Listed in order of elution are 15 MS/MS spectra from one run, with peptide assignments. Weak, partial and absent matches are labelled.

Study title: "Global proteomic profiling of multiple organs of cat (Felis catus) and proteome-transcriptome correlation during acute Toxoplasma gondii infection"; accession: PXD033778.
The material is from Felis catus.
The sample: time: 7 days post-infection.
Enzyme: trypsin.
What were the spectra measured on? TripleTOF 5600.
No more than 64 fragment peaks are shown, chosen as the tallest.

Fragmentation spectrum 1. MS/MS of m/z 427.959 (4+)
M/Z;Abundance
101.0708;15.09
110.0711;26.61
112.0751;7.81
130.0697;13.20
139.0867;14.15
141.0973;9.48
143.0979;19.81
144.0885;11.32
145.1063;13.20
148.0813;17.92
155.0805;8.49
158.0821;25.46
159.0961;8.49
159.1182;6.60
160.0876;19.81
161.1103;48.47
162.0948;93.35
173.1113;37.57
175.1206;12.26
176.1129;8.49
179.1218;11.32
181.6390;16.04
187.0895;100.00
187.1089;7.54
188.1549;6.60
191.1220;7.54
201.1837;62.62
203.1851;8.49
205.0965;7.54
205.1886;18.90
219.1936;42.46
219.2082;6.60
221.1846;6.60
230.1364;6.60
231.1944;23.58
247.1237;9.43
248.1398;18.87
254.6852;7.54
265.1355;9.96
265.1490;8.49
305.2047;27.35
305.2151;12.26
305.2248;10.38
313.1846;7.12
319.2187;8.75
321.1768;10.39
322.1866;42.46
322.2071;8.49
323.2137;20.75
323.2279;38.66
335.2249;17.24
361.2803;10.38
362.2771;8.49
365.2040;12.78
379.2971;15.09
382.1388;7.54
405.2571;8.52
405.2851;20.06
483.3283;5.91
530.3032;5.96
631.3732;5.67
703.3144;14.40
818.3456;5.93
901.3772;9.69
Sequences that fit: unidentified

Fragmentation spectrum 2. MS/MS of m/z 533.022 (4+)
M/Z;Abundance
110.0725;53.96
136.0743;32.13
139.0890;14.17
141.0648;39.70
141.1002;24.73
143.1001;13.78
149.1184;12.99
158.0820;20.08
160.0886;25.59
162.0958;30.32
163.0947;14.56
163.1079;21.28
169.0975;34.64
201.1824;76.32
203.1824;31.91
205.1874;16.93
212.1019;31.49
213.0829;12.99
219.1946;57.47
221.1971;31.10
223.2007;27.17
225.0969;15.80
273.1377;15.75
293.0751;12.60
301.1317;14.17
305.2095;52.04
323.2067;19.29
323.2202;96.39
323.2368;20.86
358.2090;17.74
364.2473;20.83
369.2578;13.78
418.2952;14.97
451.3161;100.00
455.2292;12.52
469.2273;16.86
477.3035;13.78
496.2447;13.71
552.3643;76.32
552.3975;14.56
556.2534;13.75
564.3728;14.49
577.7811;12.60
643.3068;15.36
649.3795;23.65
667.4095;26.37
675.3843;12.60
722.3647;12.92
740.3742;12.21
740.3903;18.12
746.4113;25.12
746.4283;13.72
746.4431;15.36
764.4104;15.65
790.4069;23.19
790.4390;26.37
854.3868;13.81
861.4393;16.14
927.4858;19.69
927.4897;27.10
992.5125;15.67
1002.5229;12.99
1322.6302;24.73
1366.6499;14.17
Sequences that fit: no peptide assigned

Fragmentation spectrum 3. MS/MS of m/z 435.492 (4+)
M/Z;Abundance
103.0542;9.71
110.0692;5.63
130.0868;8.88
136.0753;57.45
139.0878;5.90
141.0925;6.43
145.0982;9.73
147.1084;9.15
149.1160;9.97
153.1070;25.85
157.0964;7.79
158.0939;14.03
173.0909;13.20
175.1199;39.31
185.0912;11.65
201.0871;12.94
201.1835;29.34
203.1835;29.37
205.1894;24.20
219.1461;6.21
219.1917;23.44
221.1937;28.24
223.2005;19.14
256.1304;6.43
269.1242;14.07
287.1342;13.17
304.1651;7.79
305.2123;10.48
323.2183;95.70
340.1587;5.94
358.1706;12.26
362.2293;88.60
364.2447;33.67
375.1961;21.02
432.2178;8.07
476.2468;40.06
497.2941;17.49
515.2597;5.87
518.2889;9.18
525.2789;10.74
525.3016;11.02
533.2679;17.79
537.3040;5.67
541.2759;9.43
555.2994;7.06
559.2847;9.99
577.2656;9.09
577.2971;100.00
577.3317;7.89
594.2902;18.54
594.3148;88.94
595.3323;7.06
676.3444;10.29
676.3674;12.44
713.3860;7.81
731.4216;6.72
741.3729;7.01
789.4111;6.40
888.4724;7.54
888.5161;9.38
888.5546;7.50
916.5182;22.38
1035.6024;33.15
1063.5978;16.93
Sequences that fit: unassigned

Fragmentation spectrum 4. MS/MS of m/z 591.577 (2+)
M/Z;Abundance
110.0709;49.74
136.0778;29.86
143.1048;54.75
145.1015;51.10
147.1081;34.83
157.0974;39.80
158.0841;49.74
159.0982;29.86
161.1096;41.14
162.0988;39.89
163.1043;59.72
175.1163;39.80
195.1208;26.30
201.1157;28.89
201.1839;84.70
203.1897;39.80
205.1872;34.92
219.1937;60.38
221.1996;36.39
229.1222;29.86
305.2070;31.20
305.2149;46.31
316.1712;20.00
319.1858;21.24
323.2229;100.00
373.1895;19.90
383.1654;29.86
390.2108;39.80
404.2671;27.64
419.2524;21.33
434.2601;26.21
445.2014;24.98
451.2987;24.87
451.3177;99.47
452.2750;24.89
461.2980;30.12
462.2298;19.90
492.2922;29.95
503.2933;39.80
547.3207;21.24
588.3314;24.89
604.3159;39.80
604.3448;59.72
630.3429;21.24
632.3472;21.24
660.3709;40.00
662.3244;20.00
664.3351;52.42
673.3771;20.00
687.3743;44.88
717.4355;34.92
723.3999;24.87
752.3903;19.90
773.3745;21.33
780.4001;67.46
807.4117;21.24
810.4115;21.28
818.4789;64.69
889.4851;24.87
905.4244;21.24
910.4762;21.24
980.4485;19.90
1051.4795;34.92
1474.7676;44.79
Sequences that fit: unidentified

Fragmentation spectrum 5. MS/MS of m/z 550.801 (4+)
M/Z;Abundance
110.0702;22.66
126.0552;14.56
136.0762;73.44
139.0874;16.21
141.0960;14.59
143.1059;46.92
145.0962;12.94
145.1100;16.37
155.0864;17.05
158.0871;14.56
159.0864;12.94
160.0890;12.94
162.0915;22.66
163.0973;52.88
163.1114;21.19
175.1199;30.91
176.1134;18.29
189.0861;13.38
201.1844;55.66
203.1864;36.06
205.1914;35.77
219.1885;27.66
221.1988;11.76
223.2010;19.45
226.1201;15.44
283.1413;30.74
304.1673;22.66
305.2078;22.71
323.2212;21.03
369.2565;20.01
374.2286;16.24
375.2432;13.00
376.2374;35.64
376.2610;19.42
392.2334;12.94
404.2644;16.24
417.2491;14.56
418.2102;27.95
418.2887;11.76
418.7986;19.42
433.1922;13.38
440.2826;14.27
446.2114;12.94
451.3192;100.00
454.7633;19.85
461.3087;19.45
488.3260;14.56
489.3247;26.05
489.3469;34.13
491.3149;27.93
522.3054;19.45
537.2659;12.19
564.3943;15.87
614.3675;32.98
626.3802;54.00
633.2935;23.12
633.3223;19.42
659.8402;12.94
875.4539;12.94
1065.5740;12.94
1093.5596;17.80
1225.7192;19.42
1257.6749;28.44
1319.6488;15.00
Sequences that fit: no confident match

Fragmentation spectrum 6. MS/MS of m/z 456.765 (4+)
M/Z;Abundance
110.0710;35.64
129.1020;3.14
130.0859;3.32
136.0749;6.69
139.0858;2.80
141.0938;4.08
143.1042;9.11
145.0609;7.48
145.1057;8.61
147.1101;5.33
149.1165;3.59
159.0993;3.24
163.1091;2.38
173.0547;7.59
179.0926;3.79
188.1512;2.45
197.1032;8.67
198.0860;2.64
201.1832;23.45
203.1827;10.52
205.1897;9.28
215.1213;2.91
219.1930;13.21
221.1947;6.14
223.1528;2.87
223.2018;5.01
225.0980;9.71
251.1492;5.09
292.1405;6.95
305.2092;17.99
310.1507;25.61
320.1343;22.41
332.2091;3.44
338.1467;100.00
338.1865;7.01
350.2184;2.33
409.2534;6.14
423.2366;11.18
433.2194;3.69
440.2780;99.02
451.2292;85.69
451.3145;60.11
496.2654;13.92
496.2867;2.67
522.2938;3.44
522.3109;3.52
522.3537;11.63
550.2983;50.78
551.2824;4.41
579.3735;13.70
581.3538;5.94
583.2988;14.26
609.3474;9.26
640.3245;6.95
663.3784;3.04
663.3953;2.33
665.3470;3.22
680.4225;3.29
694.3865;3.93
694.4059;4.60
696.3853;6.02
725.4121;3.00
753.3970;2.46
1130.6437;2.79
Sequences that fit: no reliable match

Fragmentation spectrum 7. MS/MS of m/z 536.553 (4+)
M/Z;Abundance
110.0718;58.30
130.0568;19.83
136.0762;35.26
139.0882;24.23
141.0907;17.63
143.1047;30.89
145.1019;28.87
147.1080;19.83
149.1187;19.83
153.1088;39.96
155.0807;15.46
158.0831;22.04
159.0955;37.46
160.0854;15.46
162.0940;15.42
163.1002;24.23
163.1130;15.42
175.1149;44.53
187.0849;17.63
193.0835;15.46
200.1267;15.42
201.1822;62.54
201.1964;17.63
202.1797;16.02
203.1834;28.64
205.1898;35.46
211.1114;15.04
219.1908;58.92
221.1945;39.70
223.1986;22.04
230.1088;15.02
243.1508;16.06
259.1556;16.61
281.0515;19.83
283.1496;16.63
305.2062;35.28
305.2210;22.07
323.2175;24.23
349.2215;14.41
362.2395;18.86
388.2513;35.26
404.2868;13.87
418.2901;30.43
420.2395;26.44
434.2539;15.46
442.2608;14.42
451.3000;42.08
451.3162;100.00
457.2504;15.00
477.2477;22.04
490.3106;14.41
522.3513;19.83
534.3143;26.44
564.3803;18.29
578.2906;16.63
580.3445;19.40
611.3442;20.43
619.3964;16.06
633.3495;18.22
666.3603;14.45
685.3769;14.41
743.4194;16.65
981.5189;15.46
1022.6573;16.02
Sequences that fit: none found

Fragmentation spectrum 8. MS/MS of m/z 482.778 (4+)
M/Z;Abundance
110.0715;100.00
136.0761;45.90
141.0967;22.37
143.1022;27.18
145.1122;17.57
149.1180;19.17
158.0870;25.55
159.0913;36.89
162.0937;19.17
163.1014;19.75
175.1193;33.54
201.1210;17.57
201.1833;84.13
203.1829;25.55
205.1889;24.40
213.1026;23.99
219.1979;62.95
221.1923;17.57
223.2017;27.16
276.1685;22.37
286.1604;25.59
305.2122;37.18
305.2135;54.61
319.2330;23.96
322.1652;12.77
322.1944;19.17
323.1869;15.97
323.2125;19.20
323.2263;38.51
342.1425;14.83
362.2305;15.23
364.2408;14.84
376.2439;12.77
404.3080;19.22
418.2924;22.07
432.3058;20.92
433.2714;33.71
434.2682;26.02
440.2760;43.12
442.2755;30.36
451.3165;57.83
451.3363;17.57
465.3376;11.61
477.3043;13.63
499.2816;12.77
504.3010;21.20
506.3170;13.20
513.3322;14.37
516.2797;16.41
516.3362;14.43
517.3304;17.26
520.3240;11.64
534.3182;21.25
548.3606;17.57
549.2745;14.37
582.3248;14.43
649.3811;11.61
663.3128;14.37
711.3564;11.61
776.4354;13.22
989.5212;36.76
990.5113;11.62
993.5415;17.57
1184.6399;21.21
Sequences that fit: no peptide assigned

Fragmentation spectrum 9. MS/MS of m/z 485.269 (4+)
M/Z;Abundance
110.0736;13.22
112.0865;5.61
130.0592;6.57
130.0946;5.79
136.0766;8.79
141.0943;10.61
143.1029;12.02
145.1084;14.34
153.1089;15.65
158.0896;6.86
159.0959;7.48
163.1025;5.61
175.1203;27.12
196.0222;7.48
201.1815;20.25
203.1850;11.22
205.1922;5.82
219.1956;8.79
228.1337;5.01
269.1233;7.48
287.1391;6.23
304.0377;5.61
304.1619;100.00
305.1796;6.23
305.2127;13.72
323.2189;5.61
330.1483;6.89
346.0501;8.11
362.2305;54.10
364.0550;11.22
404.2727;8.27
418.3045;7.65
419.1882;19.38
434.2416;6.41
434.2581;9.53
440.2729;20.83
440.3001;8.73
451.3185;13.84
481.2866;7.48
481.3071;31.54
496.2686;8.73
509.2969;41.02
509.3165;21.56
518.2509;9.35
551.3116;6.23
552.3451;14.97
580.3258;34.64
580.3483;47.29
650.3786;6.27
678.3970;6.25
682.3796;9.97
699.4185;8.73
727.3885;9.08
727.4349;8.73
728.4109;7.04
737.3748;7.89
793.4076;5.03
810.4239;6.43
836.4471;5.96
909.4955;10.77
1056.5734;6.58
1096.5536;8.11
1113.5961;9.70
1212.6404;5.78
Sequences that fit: no confident match

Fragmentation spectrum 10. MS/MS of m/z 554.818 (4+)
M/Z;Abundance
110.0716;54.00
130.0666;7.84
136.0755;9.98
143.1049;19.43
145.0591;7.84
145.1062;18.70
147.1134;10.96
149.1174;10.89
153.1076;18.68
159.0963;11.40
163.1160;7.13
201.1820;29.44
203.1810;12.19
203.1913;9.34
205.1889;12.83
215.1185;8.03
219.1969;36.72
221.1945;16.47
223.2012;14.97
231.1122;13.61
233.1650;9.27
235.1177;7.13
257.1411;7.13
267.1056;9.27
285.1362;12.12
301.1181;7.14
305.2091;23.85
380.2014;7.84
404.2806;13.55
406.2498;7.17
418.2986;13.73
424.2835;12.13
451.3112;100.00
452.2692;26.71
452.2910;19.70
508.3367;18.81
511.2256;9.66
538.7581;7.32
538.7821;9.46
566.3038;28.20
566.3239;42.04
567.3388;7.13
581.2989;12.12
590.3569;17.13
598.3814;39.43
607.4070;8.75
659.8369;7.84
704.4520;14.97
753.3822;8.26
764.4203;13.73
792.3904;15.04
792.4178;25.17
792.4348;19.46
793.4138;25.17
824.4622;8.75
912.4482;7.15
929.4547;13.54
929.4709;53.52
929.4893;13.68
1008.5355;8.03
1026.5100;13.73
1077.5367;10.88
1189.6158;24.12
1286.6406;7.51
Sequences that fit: none found

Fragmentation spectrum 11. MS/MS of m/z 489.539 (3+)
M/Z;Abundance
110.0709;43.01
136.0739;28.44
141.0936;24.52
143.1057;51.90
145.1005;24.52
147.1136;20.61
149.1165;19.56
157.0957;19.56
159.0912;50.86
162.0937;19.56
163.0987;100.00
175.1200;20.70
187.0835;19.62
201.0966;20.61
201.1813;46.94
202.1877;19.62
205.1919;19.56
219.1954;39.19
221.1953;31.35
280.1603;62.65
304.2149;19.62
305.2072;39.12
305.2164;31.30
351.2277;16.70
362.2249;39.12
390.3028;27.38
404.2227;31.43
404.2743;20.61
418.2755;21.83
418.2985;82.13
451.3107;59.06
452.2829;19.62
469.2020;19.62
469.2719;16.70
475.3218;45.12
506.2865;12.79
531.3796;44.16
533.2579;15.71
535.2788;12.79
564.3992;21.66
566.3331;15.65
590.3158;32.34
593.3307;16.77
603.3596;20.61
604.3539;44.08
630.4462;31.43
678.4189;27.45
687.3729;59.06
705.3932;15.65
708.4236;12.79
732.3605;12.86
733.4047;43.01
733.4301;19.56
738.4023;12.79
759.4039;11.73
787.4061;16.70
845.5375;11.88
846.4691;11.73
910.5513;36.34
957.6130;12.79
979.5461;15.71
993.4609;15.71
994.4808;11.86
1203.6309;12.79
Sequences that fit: none found

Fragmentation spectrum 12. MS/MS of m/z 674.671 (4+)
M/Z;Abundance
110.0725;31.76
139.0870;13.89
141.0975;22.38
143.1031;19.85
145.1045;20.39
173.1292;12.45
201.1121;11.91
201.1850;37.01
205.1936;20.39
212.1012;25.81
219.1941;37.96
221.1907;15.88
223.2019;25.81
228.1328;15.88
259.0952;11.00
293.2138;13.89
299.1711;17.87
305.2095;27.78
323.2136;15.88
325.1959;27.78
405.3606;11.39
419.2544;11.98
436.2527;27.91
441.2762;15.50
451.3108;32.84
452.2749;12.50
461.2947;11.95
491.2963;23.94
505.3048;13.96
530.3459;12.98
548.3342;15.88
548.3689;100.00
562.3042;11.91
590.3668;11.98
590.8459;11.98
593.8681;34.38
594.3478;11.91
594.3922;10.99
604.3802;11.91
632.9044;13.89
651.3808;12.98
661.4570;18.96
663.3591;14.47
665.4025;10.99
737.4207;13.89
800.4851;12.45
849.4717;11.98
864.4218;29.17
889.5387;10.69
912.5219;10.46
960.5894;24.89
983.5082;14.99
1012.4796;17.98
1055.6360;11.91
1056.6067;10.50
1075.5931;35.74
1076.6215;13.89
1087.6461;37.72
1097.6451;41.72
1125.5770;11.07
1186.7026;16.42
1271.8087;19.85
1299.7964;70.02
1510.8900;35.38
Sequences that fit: not identified

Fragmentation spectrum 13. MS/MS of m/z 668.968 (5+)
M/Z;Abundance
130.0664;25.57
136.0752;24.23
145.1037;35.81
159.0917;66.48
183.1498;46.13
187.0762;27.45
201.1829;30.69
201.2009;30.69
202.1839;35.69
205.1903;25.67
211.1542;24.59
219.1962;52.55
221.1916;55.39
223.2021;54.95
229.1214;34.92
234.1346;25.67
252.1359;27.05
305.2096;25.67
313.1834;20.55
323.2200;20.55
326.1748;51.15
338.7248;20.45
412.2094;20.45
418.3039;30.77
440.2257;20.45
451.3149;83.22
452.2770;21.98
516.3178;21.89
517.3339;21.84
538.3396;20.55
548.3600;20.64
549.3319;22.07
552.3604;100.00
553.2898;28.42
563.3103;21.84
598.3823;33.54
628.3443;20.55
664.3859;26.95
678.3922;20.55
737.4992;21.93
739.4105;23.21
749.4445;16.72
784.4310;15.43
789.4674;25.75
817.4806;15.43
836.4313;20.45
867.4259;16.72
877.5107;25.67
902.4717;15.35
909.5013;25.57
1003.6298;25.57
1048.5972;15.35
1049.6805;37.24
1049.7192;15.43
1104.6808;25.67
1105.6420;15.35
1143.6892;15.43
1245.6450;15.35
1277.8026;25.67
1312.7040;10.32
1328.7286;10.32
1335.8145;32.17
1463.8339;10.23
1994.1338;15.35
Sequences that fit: none found

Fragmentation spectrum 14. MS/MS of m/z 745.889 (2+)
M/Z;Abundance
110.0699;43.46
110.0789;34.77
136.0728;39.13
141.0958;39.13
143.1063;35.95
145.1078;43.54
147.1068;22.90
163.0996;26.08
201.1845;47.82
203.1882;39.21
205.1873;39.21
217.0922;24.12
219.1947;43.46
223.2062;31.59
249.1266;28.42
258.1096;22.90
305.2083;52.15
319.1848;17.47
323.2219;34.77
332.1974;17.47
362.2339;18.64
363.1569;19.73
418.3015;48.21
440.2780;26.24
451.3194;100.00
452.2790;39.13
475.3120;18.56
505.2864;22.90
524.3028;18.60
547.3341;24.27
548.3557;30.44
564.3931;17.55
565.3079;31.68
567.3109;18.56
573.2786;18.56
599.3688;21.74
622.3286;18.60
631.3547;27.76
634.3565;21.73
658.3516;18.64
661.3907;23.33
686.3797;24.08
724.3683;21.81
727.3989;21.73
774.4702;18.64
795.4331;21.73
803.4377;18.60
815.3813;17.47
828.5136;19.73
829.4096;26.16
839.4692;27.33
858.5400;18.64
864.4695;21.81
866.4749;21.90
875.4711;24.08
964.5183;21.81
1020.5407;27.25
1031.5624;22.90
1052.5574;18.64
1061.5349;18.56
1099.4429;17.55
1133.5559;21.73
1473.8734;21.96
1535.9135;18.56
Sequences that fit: none found

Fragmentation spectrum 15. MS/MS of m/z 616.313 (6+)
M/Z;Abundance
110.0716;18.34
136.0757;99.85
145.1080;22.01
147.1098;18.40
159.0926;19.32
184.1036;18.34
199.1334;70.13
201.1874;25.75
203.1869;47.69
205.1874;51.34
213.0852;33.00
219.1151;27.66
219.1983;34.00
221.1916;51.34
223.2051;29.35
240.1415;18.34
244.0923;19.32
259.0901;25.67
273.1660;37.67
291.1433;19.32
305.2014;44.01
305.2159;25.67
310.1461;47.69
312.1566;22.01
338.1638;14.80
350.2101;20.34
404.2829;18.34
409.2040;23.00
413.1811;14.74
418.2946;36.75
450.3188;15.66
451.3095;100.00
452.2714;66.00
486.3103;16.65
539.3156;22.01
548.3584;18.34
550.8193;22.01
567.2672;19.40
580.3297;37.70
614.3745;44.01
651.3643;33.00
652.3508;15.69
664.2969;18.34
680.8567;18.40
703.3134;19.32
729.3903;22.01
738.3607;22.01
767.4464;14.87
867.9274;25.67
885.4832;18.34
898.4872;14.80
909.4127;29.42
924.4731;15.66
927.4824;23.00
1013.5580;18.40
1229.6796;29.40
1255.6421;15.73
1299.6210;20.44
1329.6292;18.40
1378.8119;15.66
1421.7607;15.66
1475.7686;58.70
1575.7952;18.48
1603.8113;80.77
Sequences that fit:
1. [iTRAQ8plex]-FSK[iTRAQ8plex]EEMDQMFAAFPPDVTGNLDYK[iTRAQ8plex] (prob. 0.90)
Identified fragments: 136.08 (imm Y) | 409.20 (int PPDV) | 451.31 (y1) | 452.27 (b1) | 486.31 (b3(2+)) | 539.32 (b2) | 550.82 (b4(2+)) | 614.37 (y2) | 680.86 (b6(2+)) | 729.39 (b7-H2O(2+)) | 867.93 (b9(2+)) | 1013.56 (y6) | 1229.68 (b5) | 1475.77 (b7) | 1603.81 (b8)